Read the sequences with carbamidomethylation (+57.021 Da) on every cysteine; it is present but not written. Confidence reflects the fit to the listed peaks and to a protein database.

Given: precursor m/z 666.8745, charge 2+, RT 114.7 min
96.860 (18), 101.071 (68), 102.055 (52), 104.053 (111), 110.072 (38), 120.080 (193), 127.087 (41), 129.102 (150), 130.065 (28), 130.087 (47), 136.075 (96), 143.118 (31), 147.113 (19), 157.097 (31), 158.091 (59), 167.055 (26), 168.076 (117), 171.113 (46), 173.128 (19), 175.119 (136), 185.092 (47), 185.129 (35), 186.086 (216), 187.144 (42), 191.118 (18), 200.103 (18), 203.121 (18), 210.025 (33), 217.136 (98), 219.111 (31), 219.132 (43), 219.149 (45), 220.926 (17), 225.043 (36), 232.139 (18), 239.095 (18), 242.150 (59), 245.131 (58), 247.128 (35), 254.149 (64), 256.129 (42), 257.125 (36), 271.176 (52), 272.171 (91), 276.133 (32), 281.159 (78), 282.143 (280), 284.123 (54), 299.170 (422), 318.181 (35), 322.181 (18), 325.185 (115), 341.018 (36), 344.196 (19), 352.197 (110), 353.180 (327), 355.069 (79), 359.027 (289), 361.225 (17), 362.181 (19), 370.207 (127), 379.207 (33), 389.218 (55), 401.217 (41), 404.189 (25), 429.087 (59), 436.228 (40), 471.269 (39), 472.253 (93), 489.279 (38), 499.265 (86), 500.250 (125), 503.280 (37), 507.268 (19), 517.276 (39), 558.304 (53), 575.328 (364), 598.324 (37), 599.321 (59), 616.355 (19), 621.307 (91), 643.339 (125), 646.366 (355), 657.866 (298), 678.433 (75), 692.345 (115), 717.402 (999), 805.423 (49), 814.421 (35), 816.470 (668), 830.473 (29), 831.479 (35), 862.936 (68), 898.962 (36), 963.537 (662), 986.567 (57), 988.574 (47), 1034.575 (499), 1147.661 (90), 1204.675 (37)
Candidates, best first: {"QGLAFVAAPVFGR": "50%", "QGIAFVAAPVFGR": "50%"}
I/L variants: identical fragment masses.
Neutral mass: 1331.734 Da
Peak identities for the first candidate:
* 717.402 = y7
* 816.470 = y8
* 963.537 = y9
* 1034.575 = y10
* 299.170 = b3
* 575.328 = y5
* 646.366 = y6
* 353.180 = b4-NH3
* 657.866 = precursor-H2O^2+
* 282.143 = b3-NH3
* 186.086 = b2
* 120.080 = imm. F
* 175.119 = y1
* 370.207 = b4
* 500.250 = b5-NH3
* 168.076 = b2-H2O
* 352.197 = b4-H2O
* 1147.661 = y11
* 499.265 = b5-H2O
* 281.159 = b3-H2O
* 101.071 = a1
* 599.321 = b6-NH3
* 242.150 = GLA internal
* 158.091 = a2
* 389.218 = GLAF internal
* 558.304 = y5-NH3
* 271.176 = a3
* 171.113 = GL internal
* 401.217 = PVFG internal
* 517.276 = b5
* 489.279 = a5
* 1204.675 = y12
* 318.181 = AFV internal
* 185.129 = LA internal
* 379.207 = y3
* 143.118 = GL-CO internal
* 219.111 = AF internal
* 344.196 = PVF internal
* 362.181 = y3-NH3
* 191.118 = AF-CO internal
* 232.139 = y2

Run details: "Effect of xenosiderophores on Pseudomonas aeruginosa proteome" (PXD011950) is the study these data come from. The biological source of the sample is Pseudomonas aeruginosa PAO1. Recorded for this sample: strain: PAO1; material: cell lysate; medium: iron-starvation medium. Protease for the digest: trypsin. MS instrument: Q Exactive.